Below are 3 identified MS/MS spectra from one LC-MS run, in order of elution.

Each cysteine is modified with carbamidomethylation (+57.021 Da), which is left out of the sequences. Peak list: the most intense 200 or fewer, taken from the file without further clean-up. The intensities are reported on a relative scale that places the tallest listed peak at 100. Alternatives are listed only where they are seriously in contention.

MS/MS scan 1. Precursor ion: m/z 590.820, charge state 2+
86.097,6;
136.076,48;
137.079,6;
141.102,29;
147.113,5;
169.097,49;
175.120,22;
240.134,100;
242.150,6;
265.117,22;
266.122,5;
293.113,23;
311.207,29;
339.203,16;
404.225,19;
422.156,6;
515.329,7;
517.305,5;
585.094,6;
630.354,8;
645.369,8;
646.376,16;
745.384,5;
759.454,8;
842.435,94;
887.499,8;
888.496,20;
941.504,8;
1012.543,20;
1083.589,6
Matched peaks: y(1) (175.120); y(4) (515.329); y(5) (630.354); y(6) (745.384); y(7) (842.435); y(8) (941.504); y(9) (1012.543); b(2) (169.097); b(3) (240.134); b(4) (339.203); a(2) (141.102); a(4) (311.207); int LQ (242.150); Imm-L/I (86.097)
Leading candidate: PAAVPDDVLQR - secure, 99%
Explained intensity: 65%
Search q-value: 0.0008

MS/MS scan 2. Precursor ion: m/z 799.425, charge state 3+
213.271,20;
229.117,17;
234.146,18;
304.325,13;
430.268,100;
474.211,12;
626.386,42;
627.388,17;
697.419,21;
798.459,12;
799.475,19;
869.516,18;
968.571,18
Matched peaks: y(2) (234.146); y(4) (430.268); y(6) (626.386); y(7) (697.419); y(9) (869.516); y(10) (968.571); b(2) (229.117); y(6) isotope (627.388)
Leading candidate: LDVTDEPANVEEIVATAPVPVSK at M+3 - probable, 90%
Explained intensity: 77%
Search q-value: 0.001

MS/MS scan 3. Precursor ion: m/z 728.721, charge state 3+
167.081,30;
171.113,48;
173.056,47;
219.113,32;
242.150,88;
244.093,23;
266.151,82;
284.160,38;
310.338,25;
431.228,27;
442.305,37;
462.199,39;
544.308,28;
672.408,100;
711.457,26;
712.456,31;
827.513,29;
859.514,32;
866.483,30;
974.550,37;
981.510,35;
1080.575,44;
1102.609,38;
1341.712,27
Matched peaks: y(6) (672.408); y(8) (866.483); y(9) (981.510); y(10) (1080.575); b(2) (173.056); b(3) (244.093); b(5) (462.199); int VPS-H2O (266.151); int VPS (284.160); int PSVF (431.228)
Leading candidate: N(+0.98)GAFAVPSVFIVDGHPLSSLR - probable, 90%
Explained intensity: 48%
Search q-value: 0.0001

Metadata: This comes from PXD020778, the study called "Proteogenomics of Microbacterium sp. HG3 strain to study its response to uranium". Organism of origin: Microbacterium sp. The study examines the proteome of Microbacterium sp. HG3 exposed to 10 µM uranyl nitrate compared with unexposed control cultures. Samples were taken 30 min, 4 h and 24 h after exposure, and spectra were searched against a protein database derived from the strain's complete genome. The sample: strain: HG3. The peptides come from proteins digested with trypsin. MS instrument: Q Exactive HF.